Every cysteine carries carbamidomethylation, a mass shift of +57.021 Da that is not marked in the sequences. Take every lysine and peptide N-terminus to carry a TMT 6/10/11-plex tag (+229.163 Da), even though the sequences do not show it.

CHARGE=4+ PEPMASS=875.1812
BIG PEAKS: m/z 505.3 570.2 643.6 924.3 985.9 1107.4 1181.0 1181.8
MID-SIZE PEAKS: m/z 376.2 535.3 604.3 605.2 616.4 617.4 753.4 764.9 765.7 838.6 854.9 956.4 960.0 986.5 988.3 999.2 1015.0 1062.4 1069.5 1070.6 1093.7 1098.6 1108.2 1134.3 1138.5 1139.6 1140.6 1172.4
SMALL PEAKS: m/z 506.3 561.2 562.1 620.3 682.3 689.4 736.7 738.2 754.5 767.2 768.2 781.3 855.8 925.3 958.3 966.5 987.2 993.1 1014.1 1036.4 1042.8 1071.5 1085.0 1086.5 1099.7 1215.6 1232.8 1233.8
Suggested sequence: TVGEPGWLYGSFQGNFGWFPCNYVEK [99%]
PTMs: only the fixed ones
Residues the ladder does not order: T1-E4, P5-W7, G10-Q13, N15-F16, P20-Y23
Peaks accounted for:
ion	m/z
y1	376.2
y2	505.3
y3	604.3
y7	1138.5
y8++	643.6
y10++	764.9
y13++	924.3
b4	616.4
b7	956.4
b8	1069.5
b9	1232.8
b14++	854.9
b16++	985.9
b17++	1014.1
b18++	1107.4
b19++	1181.0
y2 13C	506.3
y3 13C	605.2
y7 13C	1139.6

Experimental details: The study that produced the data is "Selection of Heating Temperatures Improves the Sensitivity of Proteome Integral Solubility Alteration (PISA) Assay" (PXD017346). Sample: Homo sapiens. Sample conditions: material: cell line lysate. Proteolytic enzyme: trypsin. MS2 spectra: CID, acquired on Orbitrap Fusion. Fragment m/z values are accurate only to about 0.5.